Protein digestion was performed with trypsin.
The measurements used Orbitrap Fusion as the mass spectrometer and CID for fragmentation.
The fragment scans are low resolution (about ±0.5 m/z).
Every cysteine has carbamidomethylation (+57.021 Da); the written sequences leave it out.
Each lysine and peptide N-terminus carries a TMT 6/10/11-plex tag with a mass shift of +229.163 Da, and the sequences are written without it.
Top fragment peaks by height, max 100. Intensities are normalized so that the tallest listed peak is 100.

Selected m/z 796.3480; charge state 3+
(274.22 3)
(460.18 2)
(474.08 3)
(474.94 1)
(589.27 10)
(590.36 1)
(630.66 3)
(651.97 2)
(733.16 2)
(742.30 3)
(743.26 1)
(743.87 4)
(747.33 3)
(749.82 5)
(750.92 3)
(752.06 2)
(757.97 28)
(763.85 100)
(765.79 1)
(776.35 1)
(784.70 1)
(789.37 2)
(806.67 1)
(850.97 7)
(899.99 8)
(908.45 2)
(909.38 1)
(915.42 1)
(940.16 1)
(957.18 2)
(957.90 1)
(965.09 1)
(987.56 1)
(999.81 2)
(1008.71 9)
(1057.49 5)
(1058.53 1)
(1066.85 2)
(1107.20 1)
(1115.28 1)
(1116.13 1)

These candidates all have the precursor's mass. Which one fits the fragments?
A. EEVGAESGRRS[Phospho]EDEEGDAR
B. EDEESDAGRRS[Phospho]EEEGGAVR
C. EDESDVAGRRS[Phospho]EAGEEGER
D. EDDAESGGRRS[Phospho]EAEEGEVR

Choice D, EDDAESGGRRS[Phospho]EAEEGEVR.

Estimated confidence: 0.90
Could also be: EDDAES[Phospho]GGRRSEAEEGEVR [0.10]
Fragment ions (best match): 274.22 -> y2 | 651.97 -> b10^2+ | 1057.49 -> b17^2+ | 747.33 -> y13-H2O^2+ | 1008.71 -> b17-H3PO4^2+ | 589.27 -> y5 or b3 | 763.85 -> p-H3PO4^3+